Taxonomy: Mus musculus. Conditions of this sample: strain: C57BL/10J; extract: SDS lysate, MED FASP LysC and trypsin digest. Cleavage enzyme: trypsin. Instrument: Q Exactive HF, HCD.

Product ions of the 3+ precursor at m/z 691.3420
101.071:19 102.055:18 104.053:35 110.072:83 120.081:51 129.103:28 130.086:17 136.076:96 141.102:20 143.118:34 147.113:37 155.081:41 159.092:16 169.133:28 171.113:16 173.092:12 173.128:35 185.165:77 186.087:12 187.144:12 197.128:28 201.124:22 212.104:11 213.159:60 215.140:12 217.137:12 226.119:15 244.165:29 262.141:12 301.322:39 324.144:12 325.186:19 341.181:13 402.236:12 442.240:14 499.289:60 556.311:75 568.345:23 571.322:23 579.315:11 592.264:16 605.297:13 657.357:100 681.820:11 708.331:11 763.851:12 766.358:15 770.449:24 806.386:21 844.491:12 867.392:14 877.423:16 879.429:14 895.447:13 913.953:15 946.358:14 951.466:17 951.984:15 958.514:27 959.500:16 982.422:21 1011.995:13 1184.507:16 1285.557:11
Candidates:
#1 ATAPVSFNYYGMITGPPASK (confidence 0.99)
Mods: none; Formula: C95H142N22O28S; Mass error: -2.1 ppm; Explained intensity: 42%; Source protein: BRO1 domain-containing protein BROX (Brox, Q8K2Q7); Protein's organism: Mus musculus
Annotated peaks:
101.071 19 ?
102.055 18 ?
104.053 35 immonium M
110.072 83 ?
120.081 51 immonium F
129.103 28 y1-H2O
130.086 17 y1-NH3
136.076 96 immonium Y
141.102 20 ?
143.118 34 ?
147.113 37 y1
155.081 41 b2-H2O
159.092 16 ?
169.133 28 ?
171.113 16 ?
173.092 12 b2
173.128 35 ?
185.165 77 ?
186.087 12 ?
187.144 12 ?
197.128 28 ?
201.124 22 ?
212.104 11 ?
213.159 60 ?
215.140 12 ?
217.137 12 ?
226.119 15 b3-H2O
244.165 29 ?
262.141 12 ?
301.322 39 ?
324.144 12 ?
325.186 19 ?
341.181 13 b4
402.236 12 y4
442.240 14 y9-H2O^2
499.289 60 y5
556.311 75 y6
568.345 23 ?
571.322 23 ?
579.315 11 ?
592.264 16 ?
605.297 13 ?
657.357 100 y7
681.820 11 ?
708.331 11 ?
763.851 12 ?
766.358 15 ?
770.449 24 y8
806.386 21 ?
844.491 12 ?
867.392 14 ?
877.423 16 ?
879.429 14 ?
895.447 13 ?
913.953 15 ?
946.358 14 ?
951.466 17 b9
951.984 15 ?
958.514 27 y10
959.500 16 ?
982.422 21 ?
1011.995 13 ?
1184.507 16 ?
1285.557 11 b12-NH3